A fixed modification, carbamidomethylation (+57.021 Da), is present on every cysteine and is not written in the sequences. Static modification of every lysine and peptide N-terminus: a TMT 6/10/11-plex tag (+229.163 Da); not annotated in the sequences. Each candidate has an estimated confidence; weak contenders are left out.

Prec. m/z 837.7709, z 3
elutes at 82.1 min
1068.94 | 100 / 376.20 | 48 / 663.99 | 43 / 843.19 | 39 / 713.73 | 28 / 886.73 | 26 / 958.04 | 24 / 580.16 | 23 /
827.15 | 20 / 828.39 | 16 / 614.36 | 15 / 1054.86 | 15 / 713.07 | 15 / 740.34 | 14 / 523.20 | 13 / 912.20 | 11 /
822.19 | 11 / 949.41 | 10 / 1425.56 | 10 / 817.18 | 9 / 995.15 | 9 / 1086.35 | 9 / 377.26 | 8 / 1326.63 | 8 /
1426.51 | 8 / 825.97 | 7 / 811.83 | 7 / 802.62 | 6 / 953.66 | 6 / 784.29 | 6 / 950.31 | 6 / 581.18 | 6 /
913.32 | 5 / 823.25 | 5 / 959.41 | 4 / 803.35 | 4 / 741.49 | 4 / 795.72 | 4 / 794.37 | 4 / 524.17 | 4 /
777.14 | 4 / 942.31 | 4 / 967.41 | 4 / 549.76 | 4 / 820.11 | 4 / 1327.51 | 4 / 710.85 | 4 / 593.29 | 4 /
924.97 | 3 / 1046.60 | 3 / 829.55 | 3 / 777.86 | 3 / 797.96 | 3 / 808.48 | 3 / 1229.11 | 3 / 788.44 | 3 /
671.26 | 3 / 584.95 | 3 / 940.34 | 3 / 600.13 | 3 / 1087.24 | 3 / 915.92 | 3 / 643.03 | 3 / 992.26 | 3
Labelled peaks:
ion	m/z
y1	376.20
y1 M+1	377.26
y2	523.20
y2 M+1	524.17
y3	580.16
y3 M+1	581.18
y8 2+	593.29
b3	600.13
b9 2+	614.36
b10 2+	663.99
b4	671.26
b11 2+	713.73
y4	740.34
y4 M+1	741.49
b5	784.29
y5	827.15
b13 2+	843.19
b14 2+	886.73
y6-H2O	940.34
b16 2+	995.15
b17 2+	1068.94
y7	1086.35
y7 M+1	1087.24
b10	1326.63
b10 M+1	1327.51
b11	1425.56
b11 M+1	1426.51
Peptide call: QIEALQGEEVVQMSCGFK (0.99)
PTMs: only the fixed ones | Formula: C103[13C]8H181N25[15N]2O34S2 | Monoisotopic mass: 2510.2915 Da | Share of listed intensity explained: 67% | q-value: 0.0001 | Species: Mus musculus | Neutral mass: 2510.291 Da | Order not shown by the fragments: Q1-E3, Q6-E9, Q12-M13

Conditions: This one is from Mus musculus. Proteolytic enzyme: trypsin. Fragmentation mode: CID. Fragment tolerance: 0.5 m/z.